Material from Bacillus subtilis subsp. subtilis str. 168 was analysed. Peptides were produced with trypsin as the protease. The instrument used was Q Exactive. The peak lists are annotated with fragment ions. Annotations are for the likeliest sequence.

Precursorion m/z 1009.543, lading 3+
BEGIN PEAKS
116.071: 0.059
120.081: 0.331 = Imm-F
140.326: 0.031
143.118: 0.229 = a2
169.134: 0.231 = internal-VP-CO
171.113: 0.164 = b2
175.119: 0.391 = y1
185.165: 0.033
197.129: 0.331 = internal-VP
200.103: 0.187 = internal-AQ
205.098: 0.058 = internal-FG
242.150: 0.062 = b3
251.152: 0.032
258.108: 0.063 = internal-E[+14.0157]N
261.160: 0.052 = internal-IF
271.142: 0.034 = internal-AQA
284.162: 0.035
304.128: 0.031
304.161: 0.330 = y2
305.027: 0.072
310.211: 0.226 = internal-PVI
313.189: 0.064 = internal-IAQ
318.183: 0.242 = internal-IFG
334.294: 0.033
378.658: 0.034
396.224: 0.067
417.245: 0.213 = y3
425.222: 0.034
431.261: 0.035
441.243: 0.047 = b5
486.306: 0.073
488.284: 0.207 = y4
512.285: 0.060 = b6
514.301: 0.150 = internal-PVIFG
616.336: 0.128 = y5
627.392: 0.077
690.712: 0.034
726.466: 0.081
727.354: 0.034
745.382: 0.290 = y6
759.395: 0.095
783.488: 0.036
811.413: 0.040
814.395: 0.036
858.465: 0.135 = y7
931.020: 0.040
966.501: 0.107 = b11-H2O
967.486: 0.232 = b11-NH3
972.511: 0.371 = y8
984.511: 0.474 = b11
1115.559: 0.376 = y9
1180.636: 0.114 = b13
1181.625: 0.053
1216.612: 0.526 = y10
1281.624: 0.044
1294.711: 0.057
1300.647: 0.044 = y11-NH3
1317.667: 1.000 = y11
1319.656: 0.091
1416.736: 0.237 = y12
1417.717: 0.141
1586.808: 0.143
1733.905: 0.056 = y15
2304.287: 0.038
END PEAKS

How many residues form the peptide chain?
Residues: 29.

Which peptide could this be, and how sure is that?
GIAQAANTTGVPVIFGIVTTE[+14.0157]NIEQAIER
Confidence: 90%

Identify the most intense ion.
The peak at m/z 1317.667 is y11: the last 11 residues (TTENIEQAIER), charge 1+.

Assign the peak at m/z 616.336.
At m/z 616.336 the ion is y5, which denotes the last 5 residues (QAIER), charge 1+.